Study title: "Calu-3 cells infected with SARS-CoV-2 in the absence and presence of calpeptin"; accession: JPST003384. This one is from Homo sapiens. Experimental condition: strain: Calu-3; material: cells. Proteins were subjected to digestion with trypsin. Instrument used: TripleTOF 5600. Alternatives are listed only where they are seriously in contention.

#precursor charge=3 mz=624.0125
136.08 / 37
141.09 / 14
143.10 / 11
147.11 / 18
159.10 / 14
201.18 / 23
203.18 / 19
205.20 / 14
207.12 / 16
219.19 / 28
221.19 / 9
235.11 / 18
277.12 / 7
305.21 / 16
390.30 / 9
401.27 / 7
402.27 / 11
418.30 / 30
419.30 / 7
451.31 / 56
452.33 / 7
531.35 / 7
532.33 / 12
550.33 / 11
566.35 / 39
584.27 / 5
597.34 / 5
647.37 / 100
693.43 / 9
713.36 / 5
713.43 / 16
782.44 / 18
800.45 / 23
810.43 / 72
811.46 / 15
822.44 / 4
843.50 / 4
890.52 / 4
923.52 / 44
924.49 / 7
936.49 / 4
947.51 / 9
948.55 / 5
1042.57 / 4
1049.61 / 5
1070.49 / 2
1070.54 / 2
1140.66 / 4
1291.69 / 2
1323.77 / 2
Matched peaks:
451.31	y(1) +K(+304.21)
566.35	y(2) +D
713.43	y(3) +F
800.45	y(4) +S
947.51	y(5) +F
418.30	b(1) +(+304.21)-L
532.33	b(2) +N
647.37	b(3) +D
810.43	b(4) +Y
923.52	b(5) +I
782.44	y(4)-H2O
1042.57	y(6)-H2O
390.30	a(1)
207.12	internal-FS-CO
235.11	internal-FS
136.08	imm Y
Candidates, best first:
1. (+304.21)-LNDYIFSFDK(+304.21): 99%
PTMs: an iTRAQ 8-plex tag on the N-terminus and an iTRAQ 8-plex tag on K10
Calculated monoisotopic mass: 1869.0134 Da
Error: +1.2 ppm
Explained intensity: 62%
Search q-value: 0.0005
From protein: Arginine--tRNA ligase, cytoplasmic (RARS1, P54136)
Position in protein: 513-522
Residues the ladder does not order: none